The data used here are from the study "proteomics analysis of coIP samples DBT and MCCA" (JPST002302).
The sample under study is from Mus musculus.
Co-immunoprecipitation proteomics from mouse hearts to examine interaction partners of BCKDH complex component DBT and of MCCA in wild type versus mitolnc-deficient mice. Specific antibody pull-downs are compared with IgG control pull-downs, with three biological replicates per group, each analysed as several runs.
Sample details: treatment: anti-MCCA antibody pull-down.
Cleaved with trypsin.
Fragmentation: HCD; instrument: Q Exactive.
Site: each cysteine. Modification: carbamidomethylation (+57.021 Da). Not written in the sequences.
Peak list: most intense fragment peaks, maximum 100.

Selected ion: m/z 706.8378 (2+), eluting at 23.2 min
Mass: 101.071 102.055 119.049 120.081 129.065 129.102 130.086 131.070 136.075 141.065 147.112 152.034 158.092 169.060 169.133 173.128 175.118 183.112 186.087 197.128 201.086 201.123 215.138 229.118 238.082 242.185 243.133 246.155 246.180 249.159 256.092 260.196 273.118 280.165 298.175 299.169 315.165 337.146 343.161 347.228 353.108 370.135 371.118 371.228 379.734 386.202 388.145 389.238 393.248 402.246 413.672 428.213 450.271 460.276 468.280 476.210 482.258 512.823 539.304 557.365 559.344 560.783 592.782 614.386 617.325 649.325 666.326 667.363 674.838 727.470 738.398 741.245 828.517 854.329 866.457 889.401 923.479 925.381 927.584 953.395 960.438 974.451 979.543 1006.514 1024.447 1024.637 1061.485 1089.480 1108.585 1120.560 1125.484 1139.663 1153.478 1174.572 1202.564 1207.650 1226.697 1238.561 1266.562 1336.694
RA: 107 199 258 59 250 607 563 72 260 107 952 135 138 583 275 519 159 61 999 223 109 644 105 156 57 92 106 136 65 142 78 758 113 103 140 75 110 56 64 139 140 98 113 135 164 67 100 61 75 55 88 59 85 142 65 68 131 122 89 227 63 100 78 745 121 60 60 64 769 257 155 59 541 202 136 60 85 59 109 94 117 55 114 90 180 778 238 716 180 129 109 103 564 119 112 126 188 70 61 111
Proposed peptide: VEM[Oxidation]NENVLGELK, carrying a sodium ion in place of a proton (+21.982 Da) at an undetermined site [90%]
Precursor neutral mass: 1411.661 Da
Assignments:
147.112	y1
260.196	y2
389.238	y3
559.344	y5
923.479	y8
592.782	y10(2+)
229.118	b2
854.329	b7
1153.478	b10
1266.562	b11
129.102	y1-H2O
130.086	y1-NH3
242.185	y2-H2O
371.228	y3-H2O
1120.560	y10-CH4SO
560.783	y10-CH4SO(2+)
960.438	b9-CH4SO
1089.480	b10-CH4SO
1202.564	b11-CH4SO
201.123	a2
1125.484	a10
1238.561	a11
674.838	p-CH4SO(2+)
102.055	imm. E